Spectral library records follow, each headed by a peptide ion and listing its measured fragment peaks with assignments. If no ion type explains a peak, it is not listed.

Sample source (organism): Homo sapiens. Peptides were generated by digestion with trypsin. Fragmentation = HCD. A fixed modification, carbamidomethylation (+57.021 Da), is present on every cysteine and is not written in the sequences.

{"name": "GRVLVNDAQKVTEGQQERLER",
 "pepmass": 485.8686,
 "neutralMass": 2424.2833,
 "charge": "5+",
 "ions": {"175.120": [14, "y1"], "197.105": [6, "b2-NH3"], "200.104": [5, "internal-AQ"], "214.133": [11, "b2"], "215.139": [4, "b2 isotope"], "230.079": [13, "internal-ND"], "285.205": [8, "a3"], "301.115": [7, "internal-NDA"], "313.200": [23, "b3"], "377.716": [5, "b7++"], "398.291": [19, "a4"], "415.731": [9, "y6++"], "426.286": [100, "b4"], "479.762": [5, "y7++"], "491.604": [8, "y12+++"], "497.360": [16, "a5"], "499.760": [5, "y8-NH3++"], "508.272": [62, "y8++"], "525.355": [48, "b5"], "557.968": [23, "y14+++"], "563.792": [8, "y9-H2O++"], "572.794": [31, "y9++"], "596.311": [49, "y15+++"], "614.810": [4, "y10-NH3++"], "623.318": [92, "y10++"], "634.326": [63, "y16+++"], "639.402": [6, "b6"], "663.842": [7, "y11-H2O++"], "672.852": [88, "y11++"], "736.900": [50, "y12++"], "754.425": [14, "b7"], "800.929": [11, "y13++"], "936.497": [5, "b9-NH3"]}}
Match probability: 99%